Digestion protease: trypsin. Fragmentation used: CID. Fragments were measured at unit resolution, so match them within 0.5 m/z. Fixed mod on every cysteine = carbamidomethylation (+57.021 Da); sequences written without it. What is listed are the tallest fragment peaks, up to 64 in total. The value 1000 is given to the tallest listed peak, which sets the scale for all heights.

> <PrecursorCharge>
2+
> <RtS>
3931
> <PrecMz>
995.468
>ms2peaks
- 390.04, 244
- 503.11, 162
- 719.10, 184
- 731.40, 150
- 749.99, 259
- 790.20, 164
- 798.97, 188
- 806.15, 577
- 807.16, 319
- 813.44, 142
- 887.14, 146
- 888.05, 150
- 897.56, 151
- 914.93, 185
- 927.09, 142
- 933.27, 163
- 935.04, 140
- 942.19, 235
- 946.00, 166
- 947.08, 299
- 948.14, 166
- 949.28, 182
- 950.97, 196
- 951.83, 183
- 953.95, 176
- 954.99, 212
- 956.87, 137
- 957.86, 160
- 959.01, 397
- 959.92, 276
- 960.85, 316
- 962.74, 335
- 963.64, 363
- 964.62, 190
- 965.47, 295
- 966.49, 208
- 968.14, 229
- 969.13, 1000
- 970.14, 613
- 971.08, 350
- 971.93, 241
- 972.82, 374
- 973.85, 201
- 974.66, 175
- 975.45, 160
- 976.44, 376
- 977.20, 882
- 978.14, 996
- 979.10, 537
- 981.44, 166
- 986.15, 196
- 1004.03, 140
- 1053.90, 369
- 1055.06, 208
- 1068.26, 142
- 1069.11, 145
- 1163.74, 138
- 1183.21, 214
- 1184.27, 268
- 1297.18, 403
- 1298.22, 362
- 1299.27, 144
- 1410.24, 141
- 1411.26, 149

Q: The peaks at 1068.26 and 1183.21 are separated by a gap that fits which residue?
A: Between the peaks lies a gap of 114.95, matching aspartate (D), for which the residue mass is 115.03.

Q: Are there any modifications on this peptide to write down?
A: Nope.

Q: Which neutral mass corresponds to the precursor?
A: Neutral mass: 1988.921 Da; formula: (m/z − 1.00728) × 2.

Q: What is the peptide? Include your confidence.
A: YTEWLNDVYSSEISQR
Match probability: 0.99
Next best: none close

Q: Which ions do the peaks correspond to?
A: y(3) = 390.04, y(4) = 503.11, y(6) = 719.10, y(7) = 806.15, y(8) = 969.13, y(9) = 1068.26, y(10) = 1183.21, b(9) = 1184.27, b(6)-NH3 = 790.20, prec-H2O 2+ = 986.15, y(8) 13C = 970.14

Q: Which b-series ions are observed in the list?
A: b9.

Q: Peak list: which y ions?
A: y3, y4, y6, y7, y8, y9 and y10.

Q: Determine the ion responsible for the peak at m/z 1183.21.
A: The identity of the m/z 1183.21 peak is y(10): the last 10 residues (DVYSSEISQR), charge 1+.

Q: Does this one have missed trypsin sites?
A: No missed cleavages.